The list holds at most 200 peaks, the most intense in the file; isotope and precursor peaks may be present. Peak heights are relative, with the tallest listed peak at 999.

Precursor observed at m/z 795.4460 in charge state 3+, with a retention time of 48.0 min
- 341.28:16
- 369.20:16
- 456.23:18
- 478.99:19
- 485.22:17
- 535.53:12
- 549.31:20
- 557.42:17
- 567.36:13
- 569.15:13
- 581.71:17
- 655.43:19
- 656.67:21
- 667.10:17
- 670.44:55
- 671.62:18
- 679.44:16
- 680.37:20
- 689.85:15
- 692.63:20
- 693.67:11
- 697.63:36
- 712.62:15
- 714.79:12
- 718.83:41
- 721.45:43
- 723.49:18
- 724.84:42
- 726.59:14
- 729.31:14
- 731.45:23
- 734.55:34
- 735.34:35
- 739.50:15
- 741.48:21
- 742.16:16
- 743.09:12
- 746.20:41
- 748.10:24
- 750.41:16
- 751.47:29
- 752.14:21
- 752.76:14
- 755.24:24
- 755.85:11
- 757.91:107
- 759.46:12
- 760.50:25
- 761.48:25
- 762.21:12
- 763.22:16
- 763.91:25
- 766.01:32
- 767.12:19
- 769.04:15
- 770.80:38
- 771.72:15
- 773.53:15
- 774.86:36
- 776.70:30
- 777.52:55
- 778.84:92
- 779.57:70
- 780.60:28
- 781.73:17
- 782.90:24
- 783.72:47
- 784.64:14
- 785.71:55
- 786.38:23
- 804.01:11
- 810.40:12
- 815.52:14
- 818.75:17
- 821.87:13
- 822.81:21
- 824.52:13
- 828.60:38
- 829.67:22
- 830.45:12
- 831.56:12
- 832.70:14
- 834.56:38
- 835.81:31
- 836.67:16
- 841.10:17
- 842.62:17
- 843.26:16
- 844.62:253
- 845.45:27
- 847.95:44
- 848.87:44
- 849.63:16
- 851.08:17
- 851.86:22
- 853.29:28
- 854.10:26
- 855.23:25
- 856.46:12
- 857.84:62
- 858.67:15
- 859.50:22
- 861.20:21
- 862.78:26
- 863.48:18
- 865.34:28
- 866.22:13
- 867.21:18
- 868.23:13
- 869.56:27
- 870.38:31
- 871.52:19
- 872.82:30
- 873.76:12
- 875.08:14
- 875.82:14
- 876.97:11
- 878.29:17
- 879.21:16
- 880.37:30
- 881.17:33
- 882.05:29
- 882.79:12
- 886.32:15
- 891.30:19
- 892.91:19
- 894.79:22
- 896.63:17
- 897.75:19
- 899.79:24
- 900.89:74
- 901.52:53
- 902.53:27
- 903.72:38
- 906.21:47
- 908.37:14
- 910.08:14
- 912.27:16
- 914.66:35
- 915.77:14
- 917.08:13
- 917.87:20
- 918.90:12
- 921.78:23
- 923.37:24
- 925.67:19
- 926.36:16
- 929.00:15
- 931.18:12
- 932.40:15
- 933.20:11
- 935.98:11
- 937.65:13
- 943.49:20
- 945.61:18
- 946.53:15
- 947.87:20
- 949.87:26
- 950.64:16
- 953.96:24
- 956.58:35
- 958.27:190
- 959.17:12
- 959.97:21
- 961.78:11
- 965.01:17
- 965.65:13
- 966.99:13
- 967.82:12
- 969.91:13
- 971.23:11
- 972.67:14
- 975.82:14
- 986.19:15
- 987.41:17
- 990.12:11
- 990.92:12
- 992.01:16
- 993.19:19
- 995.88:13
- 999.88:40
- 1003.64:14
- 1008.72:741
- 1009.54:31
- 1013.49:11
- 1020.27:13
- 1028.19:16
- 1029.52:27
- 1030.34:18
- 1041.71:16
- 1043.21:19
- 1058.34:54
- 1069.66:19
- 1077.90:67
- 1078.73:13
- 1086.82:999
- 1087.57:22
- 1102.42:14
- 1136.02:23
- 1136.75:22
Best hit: IVGVTNLMDENEIKSALTPVLK
How sure: confident
Elemental formula: C105H182N26O34S
Explained intensity: 38%
Cleavages seen: 8 of 21
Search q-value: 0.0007
From protein: Putative PTS system enzyme IIB component (MHJ_0371, Q4A9W2)
Location: 72-93
What each peak is:
m/z 670.44: y6
m/z 671.62: y6 isotope
m/z 741.48: y7
m/z 757.91: y21^3
m/z 778.84: y14^2 or b14^2
m/z 844.62: y15^2
m/z 943.49: b9
m/z 958.27: y17^2
m/z 1008.72: y18^2
m/z 1086.82: y20^2

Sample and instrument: The study's record names Mesomycoplasma hyopneumoniae J and Mesomycoplasma hyopneumoniae 7448. Experimental condition: strain: 7448; treatment: control (no stress). The proteins had been digested by trypsin. Fragmentation was carried out by CID, with LTQ Orbitrap Elite as the instrument. Expect fragment mass errors of up to 0.5 m/z.